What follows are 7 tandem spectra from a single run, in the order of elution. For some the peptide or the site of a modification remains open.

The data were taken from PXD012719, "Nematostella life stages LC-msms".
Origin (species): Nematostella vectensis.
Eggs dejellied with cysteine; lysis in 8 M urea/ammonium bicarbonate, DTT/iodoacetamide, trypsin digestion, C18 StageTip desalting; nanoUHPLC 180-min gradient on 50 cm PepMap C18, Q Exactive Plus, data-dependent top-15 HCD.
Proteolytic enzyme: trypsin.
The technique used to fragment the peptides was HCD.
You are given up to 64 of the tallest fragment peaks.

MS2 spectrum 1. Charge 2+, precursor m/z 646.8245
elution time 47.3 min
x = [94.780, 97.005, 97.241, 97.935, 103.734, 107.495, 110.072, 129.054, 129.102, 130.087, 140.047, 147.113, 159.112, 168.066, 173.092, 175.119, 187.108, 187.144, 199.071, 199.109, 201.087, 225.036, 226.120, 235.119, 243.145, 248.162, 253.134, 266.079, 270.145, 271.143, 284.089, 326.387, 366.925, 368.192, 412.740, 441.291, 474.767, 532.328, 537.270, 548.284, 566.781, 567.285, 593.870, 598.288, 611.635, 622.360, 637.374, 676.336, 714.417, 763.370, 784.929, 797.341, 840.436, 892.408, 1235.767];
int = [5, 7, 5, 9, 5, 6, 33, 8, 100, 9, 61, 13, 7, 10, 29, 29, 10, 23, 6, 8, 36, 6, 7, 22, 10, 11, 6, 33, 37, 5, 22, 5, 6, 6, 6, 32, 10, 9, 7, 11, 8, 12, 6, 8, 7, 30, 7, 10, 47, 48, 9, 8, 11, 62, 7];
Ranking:
1) VSTIESQTQGSR [fairly high]
Monoisotopic mass: 1291.6368 Da; Protein: Coiled-coil domain-containing protein 22 homolog (v1g180167, A7RNG8); Protein positions: 293-304; Order not fixed by the main ion series: V1-S2, T3-I4, T8-S11
Interpreted peaks: 892.408: y8, 763.370: y7, 270.145: b3-H2O, 175.119: y1, 548.284: y5, 187.108: b2, 676.336: y6, 159.112: a2

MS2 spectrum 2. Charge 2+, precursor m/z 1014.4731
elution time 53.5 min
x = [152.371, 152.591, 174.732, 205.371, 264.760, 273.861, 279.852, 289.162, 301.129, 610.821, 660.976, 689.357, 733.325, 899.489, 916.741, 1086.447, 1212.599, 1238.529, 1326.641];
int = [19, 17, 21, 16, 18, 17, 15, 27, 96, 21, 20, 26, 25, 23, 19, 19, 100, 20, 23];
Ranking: not identified

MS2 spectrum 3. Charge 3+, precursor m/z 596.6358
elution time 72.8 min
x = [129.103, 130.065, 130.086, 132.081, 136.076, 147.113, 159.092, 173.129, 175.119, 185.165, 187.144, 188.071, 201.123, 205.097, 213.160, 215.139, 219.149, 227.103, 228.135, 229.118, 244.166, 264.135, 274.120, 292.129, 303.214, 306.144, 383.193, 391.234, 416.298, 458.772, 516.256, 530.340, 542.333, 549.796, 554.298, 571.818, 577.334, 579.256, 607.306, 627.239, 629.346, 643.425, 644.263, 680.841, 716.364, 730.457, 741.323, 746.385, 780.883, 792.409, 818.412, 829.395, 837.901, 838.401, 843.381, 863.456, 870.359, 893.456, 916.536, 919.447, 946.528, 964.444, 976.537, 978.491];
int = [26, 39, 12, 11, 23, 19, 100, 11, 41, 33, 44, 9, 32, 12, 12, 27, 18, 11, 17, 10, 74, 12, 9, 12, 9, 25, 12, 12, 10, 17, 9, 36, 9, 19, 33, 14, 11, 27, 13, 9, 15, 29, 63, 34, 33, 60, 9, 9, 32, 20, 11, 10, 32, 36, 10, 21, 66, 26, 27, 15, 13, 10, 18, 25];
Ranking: unidentified

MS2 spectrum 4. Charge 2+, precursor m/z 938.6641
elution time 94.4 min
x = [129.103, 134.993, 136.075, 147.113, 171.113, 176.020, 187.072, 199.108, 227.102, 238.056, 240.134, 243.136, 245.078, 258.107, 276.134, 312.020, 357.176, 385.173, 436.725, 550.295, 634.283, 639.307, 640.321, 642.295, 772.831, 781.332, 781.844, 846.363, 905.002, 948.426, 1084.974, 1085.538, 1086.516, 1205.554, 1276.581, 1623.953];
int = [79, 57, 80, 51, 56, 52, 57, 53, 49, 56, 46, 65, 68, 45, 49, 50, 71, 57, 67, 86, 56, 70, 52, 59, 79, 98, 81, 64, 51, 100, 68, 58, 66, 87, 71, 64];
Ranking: none found

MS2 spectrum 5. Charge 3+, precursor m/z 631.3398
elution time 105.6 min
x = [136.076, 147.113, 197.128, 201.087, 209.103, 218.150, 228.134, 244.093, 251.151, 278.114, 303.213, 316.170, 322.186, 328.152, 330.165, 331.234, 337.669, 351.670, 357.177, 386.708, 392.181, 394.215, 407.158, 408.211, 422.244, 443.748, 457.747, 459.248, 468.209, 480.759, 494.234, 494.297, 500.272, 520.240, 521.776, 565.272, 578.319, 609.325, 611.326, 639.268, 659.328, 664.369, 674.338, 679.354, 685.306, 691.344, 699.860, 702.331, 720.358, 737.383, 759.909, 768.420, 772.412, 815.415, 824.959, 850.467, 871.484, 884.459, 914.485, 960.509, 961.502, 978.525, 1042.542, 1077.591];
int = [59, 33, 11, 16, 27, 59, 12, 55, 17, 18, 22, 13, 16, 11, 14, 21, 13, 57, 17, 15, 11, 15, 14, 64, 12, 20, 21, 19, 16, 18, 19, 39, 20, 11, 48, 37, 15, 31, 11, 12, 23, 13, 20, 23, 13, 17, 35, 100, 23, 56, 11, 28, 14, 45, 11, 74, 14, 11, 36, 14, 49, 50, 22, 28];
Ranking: unassigned

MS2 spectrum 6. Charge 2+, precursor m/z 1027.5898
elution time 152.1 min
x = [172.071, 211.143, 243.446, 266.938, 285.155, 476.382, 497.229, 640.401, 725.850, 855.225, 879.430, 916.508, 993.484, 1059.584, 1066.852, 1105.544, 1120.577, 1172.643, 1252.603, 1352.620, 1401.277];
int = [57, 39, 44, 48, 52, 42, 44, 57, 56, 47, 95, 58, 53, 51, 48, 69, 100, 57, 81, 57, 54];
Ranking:
1) KLDVALEILEELDLTALR [low]
Interpreted peaks: 640.401: b6, 1172.643: y10, 1059.584: y9

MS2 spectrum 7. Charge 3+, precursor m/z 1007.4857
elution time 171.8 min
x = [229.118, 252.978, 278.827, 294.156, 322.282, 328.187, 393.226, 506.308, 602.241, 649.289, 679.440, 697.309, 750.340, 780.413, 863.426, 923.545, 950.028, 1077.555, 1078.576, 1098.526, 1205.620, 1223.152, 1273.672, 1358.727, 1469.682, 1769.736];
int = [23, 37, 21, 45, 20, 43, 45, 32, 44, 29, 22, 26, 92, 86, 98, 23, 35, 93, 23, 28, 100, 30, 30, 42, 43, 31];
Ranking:
1) SGDVENPENLQDLTGFVQTLLTQMQDK [low]
Interpreted peaks: 1205.620: y10, 863.426: y7, 1077.555: y9, 750.340: y6, 602.241: b6, 649.289: y5, 697.309: internal PENLQD